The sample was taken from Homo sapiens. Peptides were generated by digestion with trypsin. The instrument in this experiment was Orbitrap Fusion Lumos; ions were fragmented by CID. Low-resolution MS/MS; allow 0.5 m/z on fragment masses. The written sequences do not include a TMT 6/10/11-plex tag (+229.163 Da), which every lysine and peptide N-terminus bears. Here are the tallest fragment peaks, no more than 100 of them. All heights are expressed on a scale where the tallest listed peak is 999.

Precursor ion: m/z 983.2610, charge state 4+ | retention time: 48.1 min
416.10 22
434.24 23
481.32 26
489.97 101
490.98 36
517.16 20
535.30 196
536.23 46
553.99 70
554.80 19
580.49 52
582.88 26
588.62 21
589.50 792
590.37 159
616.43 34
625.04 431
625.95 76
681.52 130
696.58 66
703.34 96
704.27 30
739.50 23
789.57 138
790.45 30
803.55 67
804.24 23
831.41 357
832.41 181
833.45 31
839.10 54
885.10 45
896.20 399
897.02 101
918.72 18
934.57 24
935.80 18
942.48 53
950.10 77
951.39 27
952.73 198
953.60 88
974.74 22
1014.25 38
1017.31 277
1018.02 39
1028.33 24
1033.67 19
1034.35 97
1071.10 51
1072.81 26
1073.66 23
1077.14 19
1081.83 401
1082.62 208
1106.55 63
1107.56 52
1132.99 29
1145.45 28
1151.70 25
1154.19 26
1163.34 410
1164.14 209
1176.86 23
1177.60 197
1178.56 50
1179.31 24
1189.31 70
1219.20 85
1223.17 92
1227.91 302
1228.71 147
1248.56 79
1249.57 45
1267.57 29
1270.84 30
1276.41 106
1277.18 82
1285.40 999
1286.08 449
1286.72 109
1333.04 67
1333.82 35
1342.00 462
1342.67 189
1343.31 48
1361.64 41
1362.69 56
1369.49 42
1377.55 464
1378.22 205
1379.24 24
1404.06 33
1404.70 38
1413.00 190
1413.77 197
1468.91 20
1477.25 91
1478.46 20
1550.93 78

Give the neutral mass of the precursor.
Neutral mass = 4 × (m/z − 1.00728) = 3929.015 Da.

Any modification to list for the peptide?
Nope.

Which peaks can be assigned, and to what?
789.57 (y13++), 896.20 (y15++), 952.73 (y16++), 1017.31 (y17++), 1081.83 (y18++), 1163.34 (y19++), 1227.91 (y20++), 1285.40 (y21++), 1342.00 (y22++), 1377.55 (y23++), 1413.00 (y24++), 434.24 (b2), 535.30 (b3), 703.34 (b5), 831.41 (b6), 1106.55 (b8), 1177.60 (b9), 589.50 (b9++), 1248.56 (b10), 625.04 (b10++), 1361.64 (b11), 681.52 (b11++), 1276.41 (y21-H2O++), 536.23 (b3 isotope), 704.27 (b5 isotope), 832.41 (b6 isotope), 1107.56 (b8 isotope), 1178.56 (b9 isotope), 1249.57 (b10 isotope)

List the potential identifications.
GFTPAQFQAALDEYEELNVWQVNASRTRITFV
Confidence: near certain, 99%
Alternatives: none

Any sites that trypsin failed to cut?
2, after R26 and R28.

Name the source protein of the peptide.
DNA replication licensing factor MCM7 (MCM7, P33993), residues 688 to 719.

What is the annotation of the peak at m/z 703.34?
The ion at m/z 703.34 is b5, corresponding to the first 5 residues (GFTPA), charge 1+.